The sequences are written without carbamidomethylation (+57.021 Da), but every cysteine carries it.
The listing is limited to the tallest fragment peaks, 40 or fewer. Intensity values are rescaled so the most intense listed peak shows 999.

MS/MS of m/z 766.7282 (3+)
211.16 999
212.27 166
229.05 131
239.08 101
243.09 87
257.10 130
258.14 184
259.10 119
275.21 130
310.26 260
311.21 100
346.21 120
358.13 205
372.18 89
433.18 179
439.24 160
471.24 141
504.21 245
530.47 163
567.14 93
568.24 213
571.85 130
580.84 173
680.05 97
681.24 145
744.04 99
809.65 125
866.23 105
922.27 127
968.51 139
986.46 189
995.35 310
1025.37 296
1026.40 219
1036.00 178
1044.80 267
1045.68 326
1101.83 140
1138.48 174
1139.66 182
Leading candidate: PLVEEILQHTLGSDFDASAQK
Certainty: near certain
Modified residues: none
Precursor error: +3.8 ppm
Share of listed intensity explained: 64%
Cleavages seen: 12 of 20
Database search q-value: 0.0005
Protein match: Nitrite reductase [NAD(P)H] (nasD, P42435)
Residues: 458-478
Taxon: Bacillus subtilis
Fragment assignments: 211.16 [b_2+]; 257.10 [y_2-H2O+]; 258.14 [y_2-NH3+]; 275.21 [y_2+]; 310.26 [b_3+ or y_6++]; 346.21 [y_3+]; 433.18 [y_4+]; 439.24 [b_4+]; 504.21 [y_5+]; 530.47 [b_9++]; 568.24 [b_5+]; 571.85 [b_10-H2O++ or y_16-H2O+++]; 580.84 [b_10++]; 681.24 [b_6+]; 809.65 [y_15++]; 866.23 [y_16++]; 995.35 [y_18++]; 1025.37 [y_10+]; 1026.40 [y_10+ M+1]; 1044.80 [y_19++]; 1138.48 [y_11+]

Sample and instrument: This one is from Bacillus subtilis subsp. subtilis NCIB 3610 = ATCC 6051 = DSM 10. Recorded for this sample: strain: NCIB 3610; material: pellicle biofilm cells; time: 32 h. Proteolytic enzyme: trypsin. Fragmentation method: HCD. Low-resolution MS/MS; allow 0.5 m/z on fragment masses.